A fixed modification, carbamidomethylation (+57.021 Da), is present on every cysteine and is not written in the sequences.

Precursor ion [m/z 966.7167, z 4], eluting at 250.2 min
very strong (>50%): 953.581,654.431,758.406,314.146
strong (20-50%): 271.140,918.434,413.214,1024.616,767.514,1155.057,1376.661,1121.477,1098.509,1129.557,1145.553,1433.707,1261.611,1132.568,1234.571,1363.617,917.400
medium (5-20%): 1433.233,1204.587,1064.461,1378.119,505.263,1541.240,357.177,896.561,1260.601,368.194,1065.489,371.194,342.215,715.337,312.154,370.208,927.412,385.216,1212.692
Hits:
- [Carbamyl]-VGNVQELSELSEQVLETLHDAMHETLCPGVTDAAK (prob. 0.90)
Modified residues: carbamylation on the N-terminus
Monoisotopic mass: 3862.8353 Da
Mass error: +0.6 ppm
Explained intensity: 42%
Backbone bonds with an ion: 12 of 34
Protein: Collagen alpha-3(VI) chain (COL6A3, P12111)
Species: Homo sapiens
Precursor neutral mass: 3862.838 Da
Assignments: 505.263 [y5]; 758.406 [y8]; 918.434 [y9]; 1132.568 [y11]; 1261.611 [y12]; 1098.509 [y20++]; 1155.057 [y21++]; 1204.587 [y22++]; 1376.661 [y25++]; 1541.240 [y28++]; 314.146 [b3]; 413.214 [b4]; 371.194 [y8-NH3++]; 271.140 [internal-GNV]; 357.177 [internal-VQE]

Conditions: Source organism: Homo sapiens. Experimental condition: material: high-grade serous ovarian tumour tissue; clinical group: high-grade serous ovarian cancer. Digestion of the proteins employed trypsin. The fragments were produced by HCD.